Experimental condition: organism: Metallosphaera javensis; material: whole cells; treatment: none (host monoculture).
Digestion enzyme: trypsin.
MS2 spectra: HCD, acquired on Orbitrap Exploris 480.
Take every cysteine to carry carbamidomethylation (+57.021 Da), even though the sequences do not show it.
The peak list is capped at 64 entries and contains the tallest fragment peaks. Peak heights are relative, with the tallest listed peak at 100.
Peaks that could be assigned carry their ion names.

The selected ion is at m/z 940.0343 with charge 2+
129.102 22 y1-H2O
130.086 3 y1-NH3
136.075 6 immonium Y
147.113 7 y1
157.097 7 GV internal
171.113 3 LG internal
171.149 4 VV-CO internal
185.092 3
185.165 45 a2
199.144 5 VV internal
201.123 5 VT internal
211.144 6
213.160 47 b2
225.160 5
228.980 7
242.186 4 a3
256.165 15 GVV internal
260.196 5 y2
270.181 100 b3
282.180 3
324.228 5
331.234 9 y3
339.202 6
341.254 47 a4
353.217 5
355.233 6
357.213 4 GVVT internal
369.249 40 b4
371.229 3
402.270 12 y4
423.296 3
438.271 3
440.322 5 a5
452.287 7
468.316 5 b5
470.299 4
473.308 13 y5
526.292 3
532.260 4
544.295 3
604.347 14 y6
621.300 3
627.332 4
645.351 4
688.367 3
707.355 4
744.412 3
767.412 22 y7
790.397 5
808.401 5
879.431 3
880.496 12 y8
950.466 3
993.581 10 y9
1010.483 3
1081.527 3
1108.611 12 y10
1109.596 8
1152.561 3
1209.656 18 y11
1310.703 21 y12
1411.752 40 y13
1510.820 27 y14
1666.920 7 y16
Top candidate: VLGVVTTTDLLYMAAALK [secure]
Mass error: +0.2 ppm
Intensity explained: 82%
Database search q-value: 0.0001
Precursor neutral mass: 1878.054 Da
Residues whose order the peaks leave open: V1-L2